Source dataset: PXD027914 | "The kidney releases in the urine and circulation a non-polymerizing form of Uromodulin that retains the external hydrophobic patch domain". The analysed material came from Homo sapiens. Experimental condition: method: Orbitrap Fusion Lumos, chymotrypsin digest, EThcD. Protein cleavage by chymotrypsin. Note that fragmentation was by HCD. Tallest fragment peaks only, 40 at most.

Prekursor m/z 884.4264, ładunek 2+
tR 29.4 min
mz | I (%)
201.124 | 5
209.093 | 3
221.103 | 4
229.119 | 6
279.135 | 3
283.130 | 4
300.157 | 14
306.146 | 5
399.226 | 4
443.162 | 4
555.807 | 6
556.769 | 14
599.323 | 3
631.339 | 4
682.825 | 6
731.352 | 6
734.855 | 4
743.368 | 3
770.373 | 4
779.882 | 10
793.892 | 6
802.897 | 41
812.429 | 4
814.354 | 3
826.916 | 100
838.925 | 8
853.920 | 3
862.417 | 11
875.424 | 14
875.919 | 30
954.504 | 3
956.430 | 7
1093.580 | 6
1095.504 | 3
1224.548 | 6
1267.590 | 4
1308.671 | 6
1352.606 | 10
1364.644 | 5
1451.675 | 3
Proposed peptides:
1. DLAVQERAARSQC(cam)TY: 99%
Share of listed intensity explained: 70%
From protein: Carboxypeptidase N subunit 2 (CPN2, P22792)
Location: 469-483
Precursor neutral mass: 1766.838 Da
Peaks accounted for: 283.130 y2 | 443.162 y3 | 814.354 y6 | 956.430 y8 | 556.769 y9++ | 734.855 y12++ | 770.373 y13++ | 826.916 y14++ | 229.119 b2 | 300.157 b3 | 399.226 b4 | 812.429 b7 | 954.504 b9 | 555.807 b10++ | 599.323 b11++ | 743.368 b13++ | 793.892 b14++ | 1095.504 y9-NH3 | 1224.548 y10-NH3 | 1352.606 y11-NH3 | 1451.675 y12-NH3 | 1093.580 b10-NH3 | 1308.671 b12-NH3 | 201.124 a2 | 875.424 precursor-H2O++ | 875.919 precursor-NH3++